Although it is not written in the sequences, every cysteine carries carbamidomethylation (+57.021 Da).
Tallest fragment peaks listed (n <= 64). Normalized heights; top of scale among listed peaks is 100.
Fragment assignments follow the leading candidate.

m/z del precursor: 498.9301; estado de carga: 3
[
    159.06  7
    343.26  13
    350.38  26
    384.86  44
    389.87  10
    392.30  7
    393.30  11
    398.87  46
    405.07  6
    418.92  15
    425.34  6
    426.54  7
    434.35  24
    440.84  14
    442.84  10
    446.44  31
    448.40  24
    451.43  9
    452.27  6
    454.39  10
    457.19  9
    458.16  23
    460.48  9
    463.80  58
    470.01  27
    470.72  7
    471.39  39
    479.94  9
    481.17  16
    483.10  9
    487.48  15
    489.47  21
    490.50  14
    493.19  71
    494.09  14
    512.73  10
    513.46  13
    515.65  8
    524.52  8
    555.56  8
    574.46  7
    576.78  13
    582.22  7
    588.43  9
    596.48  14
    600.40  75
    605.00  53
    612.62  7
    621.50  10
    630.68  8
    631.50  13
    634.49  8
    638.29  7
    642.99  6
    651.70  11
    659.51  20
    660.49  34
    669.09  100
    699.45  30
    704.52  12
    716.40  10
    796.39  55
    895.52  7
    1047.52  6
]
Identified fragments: 669.09 y(11)++ | 600.40 y(5) | 493.19 parent-H2O+++ | 796.39 b(7) | 605.00 y(10)++ | 398.87 b(7)++ | 384.86 b(10)+++ | 471.39 y(4) | 446.44 y(11)+++ | 699.45 y(6) | 470.01 y(12)+++ | 350.38 y(6)++ | 448.40 b(8)++ | 418.92 y(7)++ | 343.26 y(3) | 576.78 b(10)++ | 704.52 y(12)++ | 512.73 b(9)++ | 389.87 b(7)-H2O++ | 895.52 b(8) | 612.62 b(11)++ | 159.06 b(2)
Possible identities:
1) SAQSREHVEKAPR: 0.99
Chemical formula: C61H103N23O21; Mass error: -0.9 ppm; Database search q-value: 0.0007; From protein: Cytoplasmic 60S subunit biogenesis factor ZNF622 (ZNF622, A0A6J0SKP5); Residues: 179-191; Species: Pogona vitticeps; Observed mass: 1493.768 Da; Residues whose order the peaks leave open: S4-E6, P12-R13

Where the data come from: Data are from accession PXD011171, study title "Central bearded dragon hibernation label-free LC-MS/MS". Origin (species): Pogona vitticeps. Proteolytic enzyme: trypsin. The mass spectrometer used for acquisition was Orbitrap Fusion Lumos. Expect fragment mass errors of up to 0.5 m/z.